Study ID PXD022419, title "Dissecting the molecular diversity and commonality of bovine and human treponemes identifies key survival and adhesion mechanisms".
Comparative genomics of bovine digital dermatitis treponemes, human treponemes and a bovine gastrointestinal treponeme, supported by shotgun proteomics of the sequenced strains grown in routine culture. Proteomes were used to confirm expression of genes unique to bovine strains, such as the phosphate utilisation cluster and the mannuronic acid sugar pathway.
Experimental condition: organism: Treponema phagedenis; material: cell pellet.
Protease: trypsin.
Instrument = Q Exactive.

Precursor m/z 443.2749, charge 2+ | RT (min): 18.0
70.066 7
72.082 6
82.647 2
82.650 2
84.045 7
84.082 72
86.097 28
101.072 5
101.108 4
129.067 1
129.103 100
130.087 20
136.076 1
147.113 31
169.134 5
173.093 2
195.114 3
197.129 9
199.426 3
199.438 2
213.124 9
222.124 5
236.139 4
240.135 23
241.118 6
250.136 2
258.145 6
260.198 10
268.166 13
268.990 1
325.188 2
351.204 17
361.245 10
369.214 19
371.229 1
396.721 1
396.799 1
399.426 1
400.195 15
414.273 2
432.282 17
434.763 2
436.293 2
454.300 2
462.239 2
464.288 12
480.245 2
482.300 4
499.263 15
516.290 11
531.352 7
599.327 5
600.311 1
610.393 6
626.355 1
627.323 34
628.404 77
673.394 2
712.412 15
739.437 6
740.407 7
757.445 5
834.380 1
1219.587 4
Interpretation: KEPVATIK, probability 99%
Molecular formula: C40H72N10O12
Matched intensity: 73%
Bond coverage: 7 of 7
Measured neutral mass: 884.535 Da
Order not fixed by the main ion series: none
Annotated peaks: 70.066 is immonium P, 72.082 is immonium V, 84.045 is immonium E-H2O, 84.082 is immonium K-NH3, 86.097 is immonium L/I, 101.108 is a1, 129.103 is y1-H2O, 130.087 is y1-NH3, 147.113 is y1, 169.134 is int PV-CO, 173.093 is int AT, 197.129 is int PV, 240.135 is b2-H2O, 241.118 is b2-NH3, 258.145 is b2, 260.198 is y2, 268.166 is int PVA, 361.245 is y3, 369.214 is int PVAT, 414.273 is y4-H2O, 432.282 is y4, 434.763 is prec-NH3^2+, 482.300 is int PVATI, 531.352 is y5, 610.393 is y6-H2O, 626.355 is b6, 628.404 is y6, 739.437 is b7, 757.445 is y7
Likely also present: GRADVQLK/2 at m/z 443.76, with 400.195 is b4, 499.263 is b5, 627.323 is b6, 673.394 is y6, 740.407 is b7